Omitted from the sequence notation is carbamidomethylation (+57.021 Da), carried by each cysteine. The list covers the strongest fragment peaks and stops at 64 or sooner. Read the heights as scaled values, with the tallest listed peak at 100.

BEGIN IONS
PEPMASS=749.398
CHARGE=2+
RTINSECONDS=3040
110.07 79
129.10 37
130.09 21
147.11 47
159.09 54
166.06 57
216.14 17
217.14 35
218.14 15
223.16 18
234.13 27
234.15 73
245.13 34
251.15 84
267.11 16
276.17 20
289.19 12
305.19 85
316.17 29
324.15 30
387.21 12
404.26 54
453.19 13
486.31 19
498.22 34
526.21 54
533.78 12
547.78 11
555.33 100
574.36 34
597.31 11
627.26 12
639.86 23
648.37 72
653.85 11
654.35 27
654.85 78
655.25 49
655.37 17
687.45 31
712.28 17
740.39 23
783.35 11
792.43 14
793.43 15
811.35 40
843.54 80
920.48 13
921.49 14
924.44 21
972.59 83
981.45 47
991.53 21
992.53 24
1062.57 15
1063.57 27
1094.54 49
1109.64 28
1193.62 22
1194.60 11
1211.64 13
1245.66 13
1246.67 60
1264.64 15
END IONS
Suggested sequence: SDWHEGVLGIVASK
Certainty: 99%
Not ruled out: n/a
Mods: none; Calculated mass: 1496.7623 Da; Bond coverage: 12 of 13; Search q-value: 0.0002; Neutral mass: 1496.781 Da; Order taken from the database: S1-D2
Assigned peaks:
- 147.11: y_1
- 234.15: y_2
- 305.19: y_3
- 404.26: y_4
- 574.36: y_6
- 687.45: y_7
- 843.54: y_9
- 972.59: y_10
- 1109.64: y_11
- 555.33: y_11²⁺
- 648.37: y_12²⁺
- 526.21: b_4
- 712.28: b_6
- 811.35: b_7
- 924.44: b_8
- 981.45: b_9
- 1094.54: b_10
- 547.78: b_10²⁺
- 1193.62: b_11
- 597.31: b_11²⁺
- 1264.64: b_12
- 129.10: y_1-H2O
- 130.09: y_1-NH3
- 216.14: y_2-H2O
- 639.86: y_12-NH3²⁺
- 498.22: a_4
- 783.35: a_7
- 740.39: parent-H2O²⁺
- 267.11: internal HE
- 324.15: internal WH
- 453.19: internal WHE
- 110.07: immonium H
- 159.09: immonium W

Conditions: Conditions of this sample: material: bacterial cells; medium: meat simulation medium; time: exponential growth phase. Proteolytic enzyme: trypsin. Spectra were recorded on Q Exactive HF-X using HCD fragmentation.